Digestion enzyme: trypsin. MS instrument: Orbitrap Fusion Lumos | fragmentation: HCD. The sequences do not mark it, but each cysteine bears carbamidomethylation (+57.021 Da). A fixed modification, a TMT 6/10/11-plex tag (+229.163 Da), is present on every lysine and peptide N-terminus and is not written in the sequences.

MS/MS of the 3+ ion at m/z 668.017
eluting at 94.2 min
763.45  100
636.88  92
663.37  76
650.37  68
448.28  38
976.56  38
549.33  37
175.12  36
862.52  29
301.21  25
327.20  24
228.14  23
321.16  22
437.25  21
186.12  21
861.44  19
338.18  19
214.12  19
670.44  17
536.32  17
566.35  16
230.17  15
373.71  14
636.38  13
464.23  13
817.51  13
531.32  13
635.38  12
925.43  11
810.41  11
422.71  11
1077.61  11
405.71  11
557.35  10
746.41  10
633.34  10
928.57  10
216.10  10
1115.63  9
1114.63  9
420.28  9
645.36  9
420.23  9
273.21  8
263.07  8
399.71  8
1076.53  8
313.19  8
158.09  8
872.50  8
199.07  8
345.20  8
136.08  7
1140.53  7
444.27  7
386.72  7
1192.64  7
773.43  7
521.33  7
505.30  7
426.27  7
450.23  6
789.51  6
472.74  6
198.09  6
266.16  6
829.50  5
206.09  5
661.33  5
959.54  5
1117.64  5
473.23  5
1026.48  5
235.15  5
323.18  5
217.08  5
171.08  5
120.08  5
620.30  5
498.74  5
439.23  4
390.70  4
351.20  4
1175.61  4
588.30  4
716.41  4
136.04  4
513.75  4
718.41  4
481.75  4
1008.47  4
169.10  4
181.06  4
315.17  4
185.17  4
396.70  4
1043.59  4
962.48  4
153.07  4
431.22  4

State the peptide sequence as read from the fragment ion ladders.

The precursor m/z of 668.017 at charge 3+ translates to a neutral mass of 2001.029 Da.

Stepping through the y ions from the C-terminus, beginning from water plus a proton (19.018):
y1 175.12: +156.10 = R
y2 338.18: +163.06 = Y
y3 437.25: +99.07 = V
y4 536.32: +99.07 = V
y5 650.37: +114.05 = N
y6 763.45: +113.08 = L/I
y7 862.52: +99.07 = V
y8 976.56: +114.04 = N
y9 1077.61: +101.05 = T
y10 1192.64: +115.03 = D
What remains between the final y ion and the whole peptide (MH+)? 809.40 = an unresolved gap

The b series goes from the N-terminus, and its starting value is a proton (1.007):
b1 301.21: +300.20 = A with the terminal +229.16
b2 448.28: +147.07 = F
b3 549.33: +101.05 = T
b4 663.37: +114.04 = N
b5 810.41: +147.04 = M(+15.99)
b6 925.43: +115.02 = D
b7 1026.48: +101.05 = T
b8 1140.53: +114.05 = N

It matches AFTNM[Oxidation]DTNVINVVYR, which is 2001.019 Da by calculation. These steps cannot tell L from I.

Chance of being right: 99%
Peak identities:
immonium F 120.08
immonium Y 136.08
y1-NH3 158.09
y1 175.12
NV-CO internal 186.12
TN-H2O internal 198.09
DT-H2O internal 199.07
NV internal 214.12
TN internal 216.10
DT internal 217.08
IN internal 228.14
cleaved tag 230.17
M[Oxidation]D internal 263.07
a1 273.21
b1 301.21
NVV internal 313.19
TNV internal 315.17
y2-NH3 321.16
NVI internal 327.20
y2 338.18
y3-NH3 420.23
a2 420.28
VINV internal 426.27
y3 437.25
b2 448.28
a3 521.33
b3-H2O 531.32
y4 536.32
b3 549.33
y5-NH3 633.34
a4 635.38
b4-H2O 645.36
y5 650.37
y11-H2O 2+ 661.33
b4 663.37
b5-CH4SO 746.41
y6 763.45
b5 810.41
b6-CH4SO 861.44
y7 862.52
b6 925.43
y8-NH3 959.54
b7-CH4SO 962.48
y8 976.56
b7-H2O 1008.47
b7 1026.48
b8-CH4SO 1076.53
y9 1077.61
b8 1140.53
y10-NH3 1175.61
y10 1192.64